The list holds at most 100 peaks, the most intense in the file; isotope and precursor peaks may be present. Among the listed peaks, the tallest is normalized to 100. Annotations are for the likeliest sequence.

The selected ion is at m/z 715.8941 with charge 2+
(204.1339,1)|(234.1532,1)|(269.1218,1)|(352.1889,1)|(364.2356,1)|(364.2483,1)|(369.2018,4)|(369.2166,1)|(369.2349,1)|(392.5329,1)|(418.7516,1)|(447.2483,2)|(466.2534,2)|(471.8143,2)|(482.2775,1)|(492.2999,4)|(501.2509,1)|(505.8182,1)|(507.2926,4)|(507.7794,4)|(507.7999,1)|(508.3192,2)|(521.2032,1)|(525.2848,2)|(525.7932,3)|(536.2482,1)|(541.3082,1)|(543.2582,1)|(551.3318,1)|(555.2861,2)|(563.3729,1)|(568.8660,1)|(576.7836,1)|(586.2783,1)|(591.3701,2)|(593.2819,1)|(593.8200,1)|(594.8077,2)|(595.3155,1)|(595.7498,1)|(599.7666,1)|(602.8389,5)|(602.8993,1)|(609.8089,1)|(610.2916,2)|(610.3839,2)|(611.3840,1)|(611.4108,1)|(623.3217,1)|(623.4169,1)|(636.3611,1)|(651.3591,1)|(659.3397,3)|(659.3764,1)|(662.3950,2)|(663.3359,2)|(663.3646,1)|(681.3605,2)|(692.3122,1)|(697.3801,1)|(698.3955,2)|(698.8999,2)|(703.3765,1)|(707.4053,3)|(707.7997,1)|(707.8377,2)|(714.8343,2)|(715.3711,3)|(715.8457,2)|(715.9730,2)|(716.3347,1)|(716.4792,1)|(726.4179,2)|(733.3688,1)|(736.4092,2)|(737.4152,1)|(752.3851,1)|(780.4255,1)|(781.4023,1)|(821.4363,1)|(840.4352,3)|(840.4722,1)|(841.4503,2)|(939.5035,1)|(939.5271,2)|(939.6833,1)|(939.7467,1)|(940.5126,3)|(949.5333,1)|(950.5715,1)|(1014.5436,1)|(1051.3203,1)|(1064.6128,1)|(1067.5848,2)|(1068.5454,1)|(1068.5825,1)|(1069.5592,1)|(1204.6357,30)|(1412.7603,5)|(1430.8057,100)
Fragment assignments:
ion	m/z
b(3)	364.2356
y(3)	369.2018
b(8)-H2O++	466.2534
y(4)	482.2775
b(4)	492.2999
y(9)-H2O++	525.2848
a(5)	563.3729
b(5)	591.3701
y(10)-H2O++	593.8200
y(5)	610.3839
y(5) M+1	611.3840
y(6)-H2O	707.4053
b(7)	821.4363
y(7)	840.4352
y(8)	939.5035
b(8)	949.5333
y(9)	1067.5848
y(9) M+1	1068.5825
y(10)	1204.6357
p	1430.8057
Plausible peptides:
#1 LIHQVDDKIHGR (prob. 0.99)
Modified residues: none | Formula: C62H103N21O18 | Calculated monoisotopic mass: 1429.7790 Da | Intensity explained: 59% | Cleavages seen: 7 of 11 | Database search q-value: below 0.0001 | Observed mass: 1429.774 Da

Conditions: Sample species: Arabidopsis thaliana. The proteins were cleaved with trypsin. For these measurements the instrument was timsTOF Pro and fragmentation was done by CID.